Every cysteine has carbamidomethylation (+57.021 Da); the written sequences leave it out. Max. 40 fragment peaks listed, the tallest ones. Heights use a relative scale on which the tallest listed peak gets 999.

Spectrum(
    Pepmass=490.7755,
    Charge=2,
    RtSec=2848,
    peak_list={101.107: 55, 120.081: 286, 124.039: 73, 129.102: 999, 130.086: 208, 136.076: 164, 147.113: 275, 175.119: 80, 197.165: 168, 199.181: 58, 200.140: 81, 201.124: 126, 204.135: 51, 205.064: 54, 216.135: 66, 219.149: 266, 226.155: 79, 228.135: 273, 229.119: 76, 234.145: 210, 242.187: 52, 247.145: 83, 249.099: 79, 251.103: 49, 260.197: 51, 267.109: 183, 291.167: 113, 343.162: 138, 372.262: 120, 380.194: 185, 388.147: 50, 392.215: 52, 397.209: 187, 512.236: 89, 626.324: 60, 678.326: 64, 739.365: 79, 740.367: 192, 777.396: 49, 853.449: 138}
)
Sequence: KINLDYSK
Conf.: 99%
Monoisotopic mass: 979.5338 Da | Error: +2.6 ppm | Cleavages seen: 5 of 7 | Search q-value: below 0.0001 | Protein match: Glucose-6-phosphate isomerase (pgi, Q8RHH5) | Precursor neutral mass: 979.536 Da | Order not shown by the fragments: K1-I2, N3-L4
Peak labels: 101.107 a1, 129.102 y1-18, 130.086 y1-17, 136.076 imm Y, 147.113 y1, 216.135 y2-18, 226.155 b4-18^2, 234.145 y2, 242.187 b2, 343.162 int. NLD, 397.209 y3, 512.236 y4, 739.365 y6

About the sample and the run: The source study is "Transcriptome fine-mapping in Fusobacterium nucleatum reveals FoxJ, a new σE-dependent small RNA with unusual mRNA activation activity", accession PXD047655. The biological source of the sample is Fusobacterium nucleatum subsp. nucleatum ATCC 23726. Conditions of this sample: strain: ATCC 23726; material: cells; genome: NZ_CP028109.1. Protease used: trypsin. Spectra were acquired by HCD fragmentation; the instrument was Orbitrap Fusion.